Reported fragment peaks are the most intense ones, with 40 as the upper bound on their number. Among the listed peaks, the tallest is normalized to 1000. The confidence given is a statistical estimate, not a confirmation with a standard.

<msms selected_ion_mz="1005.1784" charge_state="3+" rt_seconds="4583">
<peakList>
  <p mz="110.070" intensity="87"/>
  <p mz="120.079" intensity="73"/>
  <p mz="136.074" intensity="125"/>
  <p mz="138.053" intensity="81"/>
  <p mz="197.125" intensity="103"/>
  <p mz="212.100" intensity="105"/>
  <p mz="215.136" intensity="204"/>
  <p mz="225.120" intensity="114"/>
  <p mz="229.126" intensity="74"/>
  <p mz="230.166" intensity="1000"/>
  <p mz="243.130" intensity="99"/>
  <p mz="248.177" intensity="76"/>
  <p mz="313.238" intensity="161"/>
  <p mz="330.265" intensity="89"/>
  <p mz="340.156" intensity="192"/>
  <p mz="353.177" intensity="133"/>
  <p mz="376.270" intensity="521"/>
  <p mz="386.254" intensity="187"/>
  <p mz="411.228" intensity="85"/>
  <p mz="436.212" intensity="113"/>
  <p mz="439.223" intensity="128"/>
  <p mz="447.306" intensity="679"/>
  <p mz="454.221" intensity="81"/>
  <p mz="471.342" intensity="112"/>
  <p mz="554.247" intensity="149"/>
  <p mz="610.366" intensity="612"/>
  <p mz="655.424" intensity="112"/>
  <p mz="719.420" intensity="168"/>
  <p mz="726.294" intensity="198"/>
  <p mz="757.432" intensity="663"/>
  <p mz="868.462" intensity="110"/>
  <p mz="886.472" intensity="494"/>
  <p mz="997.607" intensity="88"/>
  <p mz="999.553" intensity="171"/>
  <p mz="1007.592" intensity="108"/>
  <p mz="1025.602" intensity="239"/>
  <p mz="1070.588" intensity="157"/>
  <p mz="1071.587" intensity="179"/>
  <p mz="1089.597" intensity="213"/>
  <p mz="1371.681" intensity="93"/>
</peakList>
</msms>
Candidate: ELQTM[+15.9949]LK[+229.1629]PGGQVDGDEALEFYAK[+229.1629]
ID confidence: 90%
Monoisotopic mass: 3012.5520 Da
Mass error: -12.8 ppm
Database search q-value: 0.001
Species: Mus musculus
Neutral mass: 3012.513 Da
Identified fragments: 376.27 is y1 | 447.31 is y2 | 610.37 is y3 | 757.43 is y4 | 886.47 is y5 | 999.55 is y6 | 1070.59 is y7 | 1371.68 is y10 | 243.13 is b2 | 1089.60 is b7 | 868.46 is y5-H2O | 225.12 is b2-H2O | 353.18 is b3-H2O | 454.22 is b4-H2O | 1025.60 is b7-CH4SO | 1071.59 is b7-H2O | 215.14 is a2 | 212.10 is int(PGG) | 340.16 is int(PGGQ) | 439.22 is int(PGGQV) | 471.34 is int(LK[+229.1629]) | 554.25 is int(PGGQVD) | 719.42 is int(TM[+15.9949]LK[+229.1629]) | 120.08 is imm F | 136.07 is imm Y | 230.17 is cleaved tag

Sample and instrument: Sample origin: Mus musculus. Conditions of this sample: run type: fraction series; material: striatum; mixed conditions: vehicle + L-dopa and sitagliptin + L-dopa; fraction: fraction 11. The sample was digested using trypsin. Precursors were fragmented using HCD; instrument: Orbitrap Exploris 240.